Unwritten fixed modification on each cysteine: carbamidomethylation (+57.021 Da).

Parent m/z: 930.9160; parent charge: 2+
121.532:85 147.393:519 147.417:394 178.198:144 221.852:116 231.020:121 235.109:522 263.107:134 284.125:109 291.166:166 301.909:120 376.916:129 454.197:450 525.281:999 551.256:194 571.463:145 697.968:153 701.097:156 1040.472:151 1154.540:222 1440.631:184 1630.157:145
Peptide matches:
#1 DFGTGGTANTGGNWPHSGK | 90%
PTMs: none | Molecular formula: C79H113N25O28 | Calculated mass: 1859.8187 Da | Mass error: -0.7 ppm | Cleavages seen: 5 of 18 | Residues whose order the peaks leave open: D1-F2, G3-A8, T10-W14, P15-H16, S17-K19
Assigned peaks:
525.28	y5
235.11	a2
1154.54	y11
291.17	y3
1040.47	y10
263.11	b2

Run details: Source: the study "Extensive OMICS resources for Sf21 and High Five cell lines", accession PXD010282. The study covers Spodoptera frugiperda and Trichoplusia ni. Recorded for this sample: strain: High Five; material: cells; extract: tryptic peptides, high pH reversed-phase prefractionated; method: MaxQuant Andromeda peak list, HCD FTMS. Proteins were cut into peptides with trypsin. Charge deconvolution was applied to those fragments whose charge was readable.